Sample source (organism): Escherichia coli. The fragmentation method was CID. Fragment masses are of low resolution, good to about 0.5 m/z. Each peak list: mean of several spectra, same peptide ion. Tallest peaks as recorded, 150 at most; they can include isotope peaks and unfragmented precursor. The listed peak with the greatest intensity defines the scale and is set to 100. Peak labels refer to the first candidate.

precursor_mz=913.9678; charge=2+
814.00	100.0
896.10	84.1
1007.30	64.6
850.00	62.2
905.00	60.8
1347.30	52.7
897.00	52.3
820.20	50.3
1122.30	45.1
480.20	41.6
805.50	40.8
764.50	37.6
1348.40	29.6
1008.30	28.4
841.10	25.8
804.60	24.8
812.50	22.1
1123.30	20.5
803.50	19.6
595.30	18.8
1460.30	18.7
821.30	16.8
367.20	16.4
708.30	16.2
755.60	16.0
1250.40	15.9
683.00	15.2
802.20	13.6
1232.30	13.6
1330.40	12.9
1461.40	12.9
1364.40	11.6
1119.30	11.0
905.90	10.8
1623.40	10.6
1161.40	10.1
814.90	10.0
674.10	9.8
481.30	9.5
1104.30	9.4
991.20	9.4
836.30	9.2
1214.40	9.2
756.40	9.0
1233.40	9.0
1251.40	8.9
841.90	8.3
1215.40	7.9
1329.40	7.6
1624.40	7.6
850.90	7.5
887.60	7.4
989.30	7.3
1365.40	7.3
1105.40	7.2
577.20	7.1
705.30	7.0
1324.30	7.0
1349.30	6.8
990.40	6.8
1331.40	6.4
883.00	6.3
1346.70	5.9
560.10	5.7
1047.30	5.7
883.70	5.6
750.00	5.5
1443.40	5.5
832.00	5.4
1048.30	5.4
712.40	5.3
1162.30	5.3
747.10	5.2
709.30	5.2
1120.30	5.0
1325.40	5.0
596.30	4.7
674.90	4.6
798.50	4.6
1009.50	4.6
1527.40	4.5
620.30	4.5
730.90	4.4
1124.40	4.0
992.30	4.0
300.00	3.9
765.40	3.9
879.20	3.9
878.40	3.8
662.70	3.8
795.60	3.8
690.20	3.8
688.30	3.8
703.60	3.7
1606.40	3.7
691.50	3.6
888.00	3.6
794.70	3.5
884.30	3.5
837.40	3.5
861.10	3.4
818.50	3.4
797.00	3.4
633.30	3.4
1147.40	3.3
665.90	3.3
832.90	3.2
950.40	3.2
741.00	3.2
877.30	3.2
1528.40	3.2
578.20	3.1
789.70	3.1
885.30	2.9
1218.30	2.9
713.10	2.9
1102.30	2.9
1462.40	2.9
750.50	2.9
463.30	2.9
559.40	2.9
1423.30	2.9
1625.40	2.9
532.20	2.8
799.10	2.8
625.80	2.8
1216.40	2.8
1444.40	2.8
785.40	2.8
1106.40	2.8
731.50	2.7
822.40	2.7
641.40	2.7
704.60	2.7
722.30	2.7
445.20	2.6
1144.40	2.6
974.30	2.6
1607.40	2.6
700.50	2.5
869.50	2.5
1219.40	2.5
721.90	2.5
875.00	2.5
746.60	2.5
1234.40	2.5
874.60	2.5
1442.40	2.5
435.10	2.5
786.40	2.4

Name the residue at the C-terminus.
The residue is lysine (K).

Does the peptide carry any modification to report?
No modifications to list.

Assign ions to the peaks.
y3 +YGK: 367.20
y4 +L: 480.20
y5 +D: 595.30
y6 +L: 708.30
y7 +K: 836.30
y8 +N: 950.40
y9 +G: 1007.30
y10 +D: 1122.30
y11 +K: 1250.40
y12 +N: 1364.40
y12++: 683.00
y13++ +Y: 764.50
y14++ +V: 814.00
b3 +AEV: 300.00
b6 +YNK: 705.30
b7 +D: 820.20
b8 +G: 877.30
b9 +N: 991.20
b10 +K: 1119.30
b11 +L: 1232.30
b12 +D: 1347.30
b14 +LY: 1623.40
b14++: 812.50
y6-H2O: 690.20
b5-NH3: 560.10
b6-NH3: 688.30
b7-H2O: 802.20
b9-NH3: 974.30
b10-NH3: 1102.30
b11-H2O: 1214.40
b12-H2O: 1329.40
b12-NH3: 1330.40
a4: 435.10
parent-H2O++: 905.00
y4 isotope: 481.30
y5 isotope: 596.30
y6 isotope: 709.30
b7 isotope: 821.30
y7 isotope: 837.40
b9 isotope: 992.30
y9 isotope: 1008.30
b10 isotope: 1120.30
y10 isotope: 1123.30
b11 isotope: 1233.40
y11 isotope: 1251.40
b12-NH3 isotope: 1331.40
b12 isotope: 1348.40
y12 isotope: 1365.40
b14 isotope: 1624.40

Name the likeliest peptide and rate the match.
AEVYNKDGNKLDLYGK
P(correct): 99%

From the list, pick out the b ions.
b3, b6, b7, b8, b9, b10, b11, b12 and b14.

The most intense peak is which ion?
m/z 814.00 is identified as y14++, representing the last 14 residues (VYNKDGNKLDLYGK), charge 2+.

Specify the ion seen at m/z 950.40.
Assignment for m/z 950.40: y8, i.e. the last 8 residues (NKLDLYGK), charge 1+.